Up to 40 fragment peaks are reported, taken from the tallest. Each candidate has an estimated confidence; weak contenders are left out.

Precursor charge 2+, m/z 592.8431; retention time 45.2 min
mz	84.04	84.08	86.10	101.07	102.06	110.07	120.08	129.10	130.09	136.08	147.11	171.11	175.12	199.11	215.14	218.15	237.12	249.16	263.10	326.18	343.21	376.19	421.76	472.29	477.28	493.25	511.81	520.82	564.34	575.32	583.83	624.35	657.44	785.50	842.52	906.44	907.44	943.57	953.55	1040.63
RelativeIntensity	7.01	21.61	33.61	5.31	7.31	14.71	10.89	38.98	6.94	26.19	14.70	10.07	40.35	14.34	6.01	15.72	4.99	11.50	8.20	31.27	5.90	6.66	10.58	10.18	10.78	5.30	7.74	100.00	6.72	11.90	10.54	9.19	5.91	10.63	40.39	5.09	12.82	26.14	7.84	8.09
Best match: GSPTGGAQLLKR
Match confidence: firm, 99%
Calculated mass: 1183.6673 Da
Precursor error: +3.6 ppm
Share of listed intensity explained: 57%
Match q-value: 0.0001
Protein: Ribosomal RNA processing protein 1 homolog B (RRP1B, Q14684)
Position in protein: 512-523
Stretches of unproven order: G6-A7, Q8-K11
Peak identities:
y10^2+ 520.82
y8 842.52
y1 175.12
immonium L/I 86.10
y9 943.57
immonium K-NH3 84.08
int PT 199.11
y7 785.50
y8^2+ 421.76
p-H2O^2+ 583.83
y9^2+ 472.29
int PT-CO 171.11
y10 1040.63
y10-H2O^2+ 511.81
immonium Q-NH3 84.04
y11^2+ 564.34
y5 657.44
immonium Q 101.07

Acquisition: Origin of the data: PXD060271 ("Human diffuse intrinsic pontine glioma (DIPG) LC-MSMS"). The sample analysed here came from Homo sapiens. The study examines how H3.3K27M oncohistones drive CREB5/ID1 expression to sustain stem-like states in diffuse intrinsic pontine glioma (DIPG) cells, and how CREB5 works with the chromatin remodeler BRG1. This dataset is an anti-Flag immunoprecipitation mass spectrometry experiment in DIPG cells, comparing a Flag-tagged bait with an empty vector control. The digestion used trypsin. Mass spectrometer: Q Exactive HF. Fragmentation method: HCD.